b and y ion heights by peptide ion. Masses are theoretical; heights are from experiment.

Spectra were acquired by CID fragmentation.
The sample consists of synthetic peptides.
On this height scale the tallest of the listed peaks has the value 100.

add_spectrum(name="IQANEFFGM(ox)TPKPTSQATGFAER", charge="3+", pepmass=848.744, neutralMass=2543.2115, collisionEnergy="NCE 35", m_z=[242.1499, 290.1479, 304.1616, 313.1870, 375.1987, 376.1903, 427.2299, 440.2196, 522.2671, 534.2595, 556.2725, 579.2885, 582.7858, 646.8333, 680.3362, 695.3597, 703.3409, 739.3608, 745.8835, 751.3734, 789.8847, 819.4012, 833.4007, 879.4319, 897.4300, 907.4308, 921.4462, 966.4639, 983.4724, 994.9803, 1011.9831, 1054.4662, 1059.5017, 1067.5116, 1085.5173, 1116.5232, 1121.0359, 1152.0417, 1155.5139, 1164.5643, 1185.5571, 1216.0709, 1252.5667, 1292.6593, 1380.6616, 1389.7122, 1477.7144, 1490.7598, 1637.7952, 1841.8850, 1965.9375], relInt=[1.0, 0.1, 0.2, 1.8, 0.3, 0.1, 0.9, 0.3, 0.7, 0.1, 2.8, 2.0, 1.3, 1.9, 2.9, 8.8, 2.4, 0.4, 6.6, 2.0, 0.9, 2.2, 2.6, 1.2, 0.3, 0.4, 19.8, 1.3, 0.4, 25.2, 0.1, 1.0, 9.4, 0.3, 1.0, 22.1, 2.1, 100.0, 2.3, 4.9, 0.4, 1.6, 0.1, 0.1, 0.2, 0.5, 0.1, 0.2, 0.1, 0.1, 0.1], ann=["b2", "y5^2", "y2", "b3", "y3", "y7^2", "b4", "y8^2", "y4", "y10^2", "b5", "y5", "y11^2", "y12^2", "y6", "y13^2", "b6", "b13^2", "y14^2", "y7", "b14^2", "y15^2", "b15^2", "y8", "b16^2", "b8", "y17^2", "y9", "b18^2", "y18^2", "b19^2", "b9", "y19^2", "y10", "b20^2", "y20^2", "b21^2", "y21^2", "b10", "y11", "b22^2", "y22^2", "b11", "y12", "b12", "y13", "b13", "y14", "y15", "y17", "b18"])

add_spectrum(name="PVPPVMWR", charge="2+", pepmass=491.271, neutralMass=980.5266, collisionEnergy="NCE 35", m_z=[175.1190, 197.1284, 294.1812, 296.1572, 361.1983, 391.2340, 393.2100, 591.3072, 621.3429, 688.3599, 785.4127, 807.4222, 884.4811], relInt=[1.4, 5.6, 1.2, 1.6, 0.6, 1.1, 100.0, 1.8, 0.1, 2.3, 19.2, 0.6, 0.9], ann=["y1", "b2", "b3", "y4^2", "y2", "b4", "y6^2", "y4", "b6", "y5", "y6", "b7", "y7"])

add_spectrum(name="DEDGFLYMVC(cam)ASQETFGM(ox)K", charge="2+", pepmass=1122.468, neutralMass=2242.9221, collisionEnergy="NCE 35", m_z=[351.1697, 360.1038, 417.1252, 498.2381, 564.1936, 587.7470, 599.2858, 637.2812, 677.2777, 702.8015, 728.3284, 784.3331, 840.3410, 856.3869, 914.4094, 942.9201, 943.4189, 971.3815, 1000.4335, 1014.4561, 1064.9548, 1070.4500, 1174.4867, 1230.4806, 1273.5552, 1301.5177, 1388.5497, 1404.5956, 1516.6083, 1567.6589, 1645.6509, 1680.7430, 1746.6986, 1827.8114, 1884.8329, 1893.7670, 1950.7885], relInt=[3.8, 0.4, 1.0, 5.2, 3.1, 0.4, 8.9, 0.6, 9.6, 1.1, 11.7, 1.4, 20.1, 13.0, 2.1, 3.3, 35.1, 18.7, 2.9, 24.7, 2.4, 40.5, 100.0, 9.9, 47.0, 15.1, 8.1, 57.7, 5.1, 39.5, 7.1, 13.1, 5.6, 0.3, 0.3, 7.0, 1.0], ann=["y3", "b3", "b4", "y4", "b5", "y10^2", "y5", "y11^2", "b6", "y12^2", "y6", "y13^2", "b7", "y7", "y15^2", "y16^2", "y8", "b8", "y17^2", "y9", "y18^2", "b9", "y10", "b10", "y11", "b11", "b12", "y12", "b13", "y13", "b14", "y14", "b15", "y15", "y16", "b16", "b17"])

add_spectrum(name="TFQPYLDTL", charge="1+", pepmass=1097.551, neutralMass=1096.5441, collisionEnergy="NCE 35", m_z=[348.1765, 377.1819, 461.2606, 474.2347, 624.3239, 637.2980, 721.3767, 750.3821, 849.4352, 865.4091, 966.4567, 996.5037], relInt=[0.1, 1.2, 1.1, 0.5, 0.5, 6.2, 100.0, 27.5, 19.4, 21.3, 37.2, 0.2], ann=["y3", "b3", "y4", "b4", "y5", "b5", "y6", "b6", "y7", "b7", "b8", "y8"])

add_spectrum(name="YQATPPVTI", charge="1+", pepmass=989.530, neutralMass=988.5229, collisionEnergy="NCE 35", m_z=[292.1292, 332.2180, 363.1663, 429.2708, 464.2140, 526.3235, 561.2667, 627.3712, 658.3195, 698.4083, 757.3879, 826.4669, 858.4356], relInt=[0.1, 0.1, 0.2, 2.6, 0.7, 100.0, 0.7, 11.2, 0.3, 4.4, 20.0, 0.1, 21.2], ann=["b2", "y3", "b3", "y4", "b4", "y5", "b5", "y6", "b6", "y7", "b7", "y8", "b8"])

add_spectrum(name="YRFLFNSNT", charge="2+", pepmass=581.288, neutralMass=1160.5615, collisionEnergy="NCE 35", m_z=[234.1084, 320.1717, 321.1405, 364.2000, 421.2214, 435.1834, 464.7374, 467.2401, 499.7563, 521.7589, 580.3242, 582.2518, 695.3359, 727.3926, 841.4355, 842.4043, 928.4676, 998.5054, 1042.5105], relInt=[11.8, 36.5, 18.8, 0.1, 4.3, 30.1, 7.9, 28.2, 20.8, 100.0, 2.1, 0.1, 5.6, 97.9, 78.3, 55.2, 45.8, 1.2, 20.8], ann=["y2", "b2", "y3", "b5^2", "b6^2", "y4", "b7^2", "b3", "y8^2", "b8^2", "b4", "y5", "y6", "b5", "b6", "y7", "b7", "y8", "b8"])

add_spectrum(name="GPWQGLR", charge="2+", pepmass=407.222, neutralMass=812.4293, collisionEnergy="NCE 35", m_z=[155.0815, 175.1190, 237.1452, 288.2030, 330.1848, 341.1608, 345.2245, 378.7112, 469.2194, 473.2831, 526.2408, 639.3250, 659.3624, 756.4152], relInt=[16.8, 15.8, 0.1, 9.3, 59.6, 37.5, 100.0, 37.0, 35.6, 77.6, 2.9, 6.7, 81.7, 0.1], ann=["b2", "y1", "y4^2", "y2", "y5^2", "b3", "y3", "y6^2", "b4", "y4", "b5", "b6", "y5", "y6"])